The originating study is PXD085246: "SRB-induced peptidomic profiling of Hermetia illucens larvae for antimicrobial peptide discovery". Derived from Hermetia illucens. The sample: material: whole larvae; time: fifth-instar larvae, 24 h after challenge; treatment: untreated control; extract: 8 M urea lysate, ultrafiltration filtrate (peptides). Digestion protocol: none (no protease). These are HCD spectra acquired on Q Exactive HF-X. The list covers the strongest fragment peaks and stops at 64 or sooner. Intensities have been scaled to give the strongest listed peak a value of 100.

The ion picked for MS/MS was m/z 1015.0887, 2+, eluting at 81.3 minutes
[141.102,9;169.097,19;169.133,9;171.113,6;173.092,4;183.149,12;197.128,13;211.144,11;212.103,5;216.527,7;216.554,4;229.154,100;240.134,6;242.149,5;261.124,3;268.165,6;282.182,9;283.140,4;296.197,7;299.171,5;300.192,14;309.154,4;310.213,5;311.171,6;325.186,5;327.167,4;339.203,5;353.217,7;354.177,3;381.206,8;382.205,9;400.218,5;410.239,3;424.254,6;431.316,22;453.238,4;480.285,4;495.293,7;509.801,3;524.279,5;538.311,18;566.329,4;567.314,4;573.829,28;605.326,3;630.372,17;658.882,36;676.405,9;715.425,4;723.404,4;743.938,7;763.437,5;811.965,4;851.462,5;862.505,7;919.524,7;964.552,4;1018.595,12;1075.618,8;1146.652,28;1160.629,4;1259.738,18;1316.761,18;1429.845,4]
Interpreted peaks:
141.10 → int(AP-28)
169.10 → int(AP)
169.13 → a2
171.11 → int(IG)
173.09 → int(AT)
197.13 → b2
211.14 → y2-18
229.15 → y2
240.13 → int(AAP)
242.15 → int(GAI)
282.18 → y3-18
296.20 → b3
299.17 → int(GAIG)
300.19 → y3
353.22 → y4-18
480.29 → b5
567.31 → int(PSPVSV)
676.41 → b7
763.44 → b8
862.51 → b9
919.52 → b10
1018.60 → b11
1075.62 → b12
1146.65 → b13
1259.74 → b14
1316.76 → b15
1429.85 → b16
Candidates, best first:
* VPVPSPVSVGVGAIGLGATAAPL (confident)
Modified residues: none | Monoisotopic mass: 2028.1619 Da | Precursor mass error: +0.5 ppm | Intensity explained: 55% | Bond coverage: 15 of 22 | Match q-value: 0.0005 | Species: Hermetia illucens | Precursor neutral mass: 2028.163 Da | Order not fixed by the main ion series: V1-P2, P4-S5, P6-V7, G17-A20, P22-L23